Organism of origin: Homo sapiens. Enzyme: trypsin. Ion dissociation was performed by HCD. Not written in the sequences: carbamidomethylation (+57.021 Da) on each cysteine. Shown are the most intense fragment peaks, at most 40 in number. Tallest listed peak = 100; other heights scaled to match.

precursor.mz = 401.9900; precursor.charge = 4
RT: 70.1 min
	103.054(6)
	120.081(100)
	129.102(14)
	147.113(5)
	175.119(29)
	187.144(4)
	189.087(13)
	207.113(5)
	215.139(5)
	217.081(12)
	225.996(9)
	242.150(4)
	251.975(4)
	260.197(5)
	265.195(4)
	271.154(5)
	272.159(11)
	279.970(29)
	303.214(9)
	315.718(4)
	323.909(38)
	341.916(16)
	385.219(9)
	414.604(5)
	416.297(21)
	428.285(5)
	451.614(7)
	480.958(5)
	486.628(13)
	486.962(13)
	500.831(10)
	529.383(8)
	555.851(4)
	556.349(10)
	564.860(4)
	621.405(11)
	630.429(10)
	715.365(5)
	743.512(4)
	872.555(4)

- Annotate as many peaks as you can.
  120.08 [imm(F)], 175.12 [y(1)], 187.14 [int. LT-CO], 189.09 [int. SE-CO], 207.11 [a(2)], 215.14 [int. LT], 217.08 [int. SE], 242.15 [int. LQ], 265.20 [y(4)++], 303.21 [y(2)], 315.72 [y(5)++], 414.60 [y(10)+++], 416.30 [y(3)], 486.63 [y(12)+++], 486.96 [y(12)+++ iso1], 500.83 [y(8)++], 529.38 [y(4)], 555.85 [y(9)-H2O++], 556.35 [y(9)-NH3++], 564.86 [y(9)++], 621.41 [y(10)++], 630.43 [y(5)], 743.51 [y(6)], 872.56 [y(7)]

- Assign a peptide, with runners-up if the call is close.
  FSELQKELTIIKR
P(correct): 0.99

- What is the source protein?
  Tyrosine-protein kinase Fer (FER, P16591), residues 807 to 819.

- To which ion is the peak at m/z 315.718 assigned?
  The identity of the m/z 315.718 peak is y(5)++: the last 5 residues (TIIKR), charge 2+.

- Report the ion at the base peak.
  The identity of the m/z 120.081 peak is imm(F): the immonium ion of phenylalanine.